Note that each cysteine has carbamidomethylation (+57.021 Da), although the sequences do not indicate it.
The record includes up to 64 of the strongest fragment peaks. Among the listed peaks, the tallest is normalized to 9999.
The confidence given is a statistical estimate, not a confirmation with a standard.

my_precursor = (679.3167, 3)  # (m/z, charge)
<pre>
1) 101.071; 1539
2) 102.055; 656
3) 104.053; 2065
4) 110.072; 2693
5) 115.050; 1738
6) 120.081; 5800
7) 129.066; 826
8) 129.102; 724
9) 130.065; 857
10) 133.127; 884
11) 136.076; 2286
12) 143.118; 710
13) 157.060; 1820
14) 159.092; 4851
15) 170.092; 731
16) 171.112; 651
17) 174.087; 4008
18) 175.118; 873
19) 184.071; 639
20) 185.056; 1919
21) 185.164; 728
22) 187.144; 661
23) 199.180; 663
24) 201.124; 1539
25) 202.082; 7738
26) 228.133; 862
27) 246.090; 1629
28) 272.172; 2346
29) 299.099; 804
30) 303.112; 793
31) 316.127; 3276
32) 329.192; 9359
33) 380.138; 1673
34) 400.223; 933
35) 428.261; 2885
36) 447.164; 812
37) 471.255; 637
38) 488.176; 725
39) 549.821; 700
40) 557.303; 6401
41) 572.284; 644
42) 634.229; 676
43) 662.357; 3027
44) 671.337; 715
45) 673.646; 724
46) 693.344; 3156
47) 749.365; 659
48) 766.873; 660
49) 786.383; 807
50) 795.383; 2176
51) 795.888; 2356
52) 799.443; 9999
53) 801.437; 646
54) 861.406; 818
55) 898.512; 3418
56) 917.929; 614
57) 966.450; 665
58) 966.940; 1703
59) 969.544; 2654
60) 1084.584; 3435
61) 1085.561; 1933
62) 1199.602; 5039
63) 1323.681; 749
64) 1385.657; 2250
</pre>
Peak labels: immonium E 102.055 | immonium M 104.053 | y1-18 115.050 | immonium F 120.081 | internal AV-28 143.118 | immonium W 159.092 | internal AV 171.112 | a2 174.087 | b2-18 184.071 | b2-17 185.056 | b2 202.082 | internal NM 246.090 | b3-17 299.099 | internal NMG 303.112 | b3 316.127 | y7^2 400.223 | b4 447.164 | internal WDDA 488.176 | b6-17 634.229 | y6 671.337 | parent-17^3 673.646 | y12^2 693.344 | y13^2 766.873 | y14-18^2 786.383 | y14^2 795.383 | y14^2+i 795.888 | y7 799.443 | y8 898.512 | y16^2 917.929 | y9 969.544 | y10 1084.584 | y11 1199.602 | y12 1385.657
Best hit: NSNMGFWDDAVKEVGPRN
Est. probability: 0.99
Molecular formula: C87H130N26O29S; Calculated monoisotopic mass: 2034.9218 Da; Mass error: +3.2 ppm; Share of listed intensity explained: 60%; Organism: Homo sapiens

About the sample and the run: Organism: Homo sapiens. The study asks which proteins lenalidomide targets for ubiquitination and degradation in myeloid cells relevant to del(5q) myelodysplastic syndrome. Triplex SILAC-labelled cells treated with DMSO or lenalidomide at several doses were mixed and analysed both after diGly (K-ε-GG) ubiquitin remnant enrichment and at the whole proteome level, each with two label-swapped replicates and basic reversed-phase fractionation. Recorded for this sample: extract: diGly (K-epsilon-GG) ubiquitin remnant enrichment; method: triplex SILAC (light/medium/heavy), basic reversed-phase fractionation, Q Exactive; silac mix: light DMSO, medium lenalidomide 1 uM, heavy lenalidomide 10 uM; fraction: 1. Ion dissociation was performed by HCD.